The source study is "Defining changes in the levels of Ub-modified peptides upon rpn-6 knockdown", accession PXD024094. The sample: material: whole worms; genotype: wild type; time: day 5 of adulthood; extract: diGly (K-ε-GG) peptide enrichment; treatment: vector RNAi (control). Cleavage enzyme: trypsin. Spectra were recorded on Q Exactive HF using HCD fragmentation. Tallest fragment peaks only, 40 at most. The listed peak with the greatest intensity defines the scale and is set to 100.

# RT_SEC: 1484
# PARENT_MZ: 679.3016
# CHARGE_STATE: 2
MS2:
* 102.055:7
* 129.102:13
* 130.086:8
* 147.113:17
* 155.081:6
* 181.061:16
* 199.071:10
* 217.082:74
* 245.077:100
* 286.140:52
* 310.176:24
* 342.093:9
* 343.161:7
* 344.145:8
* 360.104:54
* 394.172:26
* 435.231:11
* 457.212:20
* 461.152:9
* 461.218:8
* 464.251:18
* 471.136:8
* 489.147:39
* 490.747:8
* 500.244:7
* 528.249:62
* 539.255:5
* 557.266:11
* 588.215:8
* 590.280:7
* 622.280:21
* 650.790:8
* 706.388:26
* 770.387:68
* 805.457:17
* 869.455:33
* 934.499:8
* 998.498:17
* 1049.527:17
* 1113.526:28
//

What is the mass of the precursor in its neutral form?
Applying (m/z − 1.00728) × 2 yields 1356.589 Da.

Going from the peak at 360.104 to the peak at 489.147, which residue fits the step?
It works out to 129.043, which fits glutamate (E) (residue mass 129.043).

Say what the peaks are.
245.077 [b2]; 217.082 [a2]; 770.387 [y5]; 528.249 [y4]; 360.104 [b3]; 489.147 [b4]; 869.455 [y6]; 1113.526 [y8]; 706.388 [y5-CH4SO]; 310.176 [y2]; 457.212 [y3]; 464.251 [y4-CH4SO]; 147.113 [y1]; 805.457 [y6-CH4SO]; 1049.527 [y8-CH4SO]; 998.498 [y7]; 129.102 [y1-H2O]; 557.266 [y8++]; 435.231 [y6++]; 461.152 [a4]; 342.093 [b3-H2O]; 344.145 [DEV internal]; 130.086 [y1-NH3]; 471.136 [b4-H2O]; 934.499 [y7-CH4SO]; 588.215 [b5]; 461.218 [K(gg)AM(ox) internal]; 490.747 [y7-H2O++]; 102.055 [imm E]

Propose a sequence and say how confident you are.
- DEDEVK(gg)AM(ox)YK [secure]

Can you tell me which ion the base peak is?
Identity of m/z 245.077: b2 - the first 2 residues (DE), charge 1+.